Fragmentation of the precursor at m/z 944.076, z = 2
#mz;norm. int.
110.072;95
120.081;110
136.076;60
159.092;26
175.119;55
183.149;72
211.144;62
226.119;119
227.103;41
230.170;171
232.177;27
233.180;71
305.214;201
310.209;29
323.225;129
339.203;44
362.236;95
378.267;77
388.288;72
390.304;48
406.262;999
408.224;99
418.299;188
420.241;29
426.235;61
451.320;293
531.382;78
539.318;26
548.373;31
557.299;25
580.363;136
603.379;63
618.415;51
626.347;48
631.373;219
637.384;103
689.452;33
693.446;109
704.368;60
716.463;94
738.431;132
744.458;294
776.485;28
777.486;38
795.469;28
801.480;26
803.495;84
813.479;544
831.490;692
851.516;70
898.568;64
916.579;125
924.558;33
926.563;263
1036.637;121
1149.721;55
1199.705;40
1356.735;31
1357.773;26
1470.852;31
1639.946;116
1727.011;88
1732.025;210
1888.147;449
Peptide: [TMTpro]-LLSASFLLTGEK[TMTpro]
Assignment confidence: 0.99
Could also be: none close
Mods: a TMTpro tag on the N-terminus and a TMTpro tag on K12 | Chemical formula: C75[13C]14H149N15[15N]4O24 | Matched intensity: 21% | From protein: Huntingtin (HTT, A0A9F5J5A1) | Position in protein: 561-572 | Species: Python bivittatus | Observed mass: 1886.137 Da
Interpreted peaks: 120.081: F immonium | 305.214: tag ion | 390.304: a1 | 418.299: b1 | 451.320: y1 | 531.382: b2 | 580.363: y2 | 618.415: b3 | 637.384: y3 | 689.452: b4 | 738.431: y4 | 776.485: b5 | 851.516: y5 | 1036.637: b7 | 1149.721: b8

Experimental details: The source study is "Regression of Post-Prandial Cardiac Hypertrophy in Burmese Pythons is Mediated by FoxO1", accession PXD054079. The sample is from Python bivittatus. Sample conditions: material: heart ventricle tissue; mixed: pooled feeding timepoints (TMT multiplex). Digestion enzyme: trypsin. Data acquired on Q Exactive HF-X. Fragments with a clear isotope pattern were recalculated as singly charged ions.